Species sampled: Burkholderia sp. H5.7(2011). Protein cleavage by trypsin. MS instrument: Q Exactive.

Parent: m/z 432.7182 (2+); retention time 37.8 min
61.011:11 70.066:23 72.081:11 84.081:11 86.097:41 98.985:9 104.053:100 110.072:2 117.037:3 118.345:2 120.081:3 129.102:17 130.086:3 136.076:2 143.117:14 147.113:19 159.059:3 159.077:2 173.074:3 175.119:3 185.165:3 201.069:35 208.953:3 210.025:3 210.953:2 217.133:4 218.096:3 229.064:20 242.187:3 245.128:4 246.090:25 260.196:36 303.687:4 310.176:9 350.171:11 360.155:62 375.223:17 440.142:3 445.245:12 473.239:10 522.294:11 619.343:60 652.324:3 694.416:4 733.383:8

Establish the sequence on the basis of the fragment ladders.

For precursor m/z 432.7182 and charge 2+: neutral mass 863.422 Da.

The y-ion series, read from the C-terminus, with a start of 19.018 (water plus a proton):
y1 147.113: +128.095 = K
y2 260.196: +113.083 = L/I
y3 375.223: +115.027 = D
y4 522.294: +147.071 = F
y5 619.343: +97.049 = P
y6 733.383: +114.040 = N
Going from the last y ion to the whole peptide (MH+): 131.05 = M

Record: peptide MNPFDLK, matched; mass 863.421 Da, calculated. Caveat: nothing in these steps tells L from I.

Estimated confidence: almost certain, 99%
Annotation:
104.053 M immonium
360.155 PFD internal
619.343 y5
86.097 L/I immonium
260.196 y2
246.090 b2
70.066 P immonium
229.064 b2-NH3
147.113 y1
129.102 y1-H2O
375.223 y3
522.294 y4
84.081 K-NH3 immonium
473.239 PFDL internal
310.176 y5++
733.383 y6
217.133 PF-CO internal
245.128 PF internal
120.081 F immonium
218.096 a2
242.187 y2-H2O
130.086 y1-NH3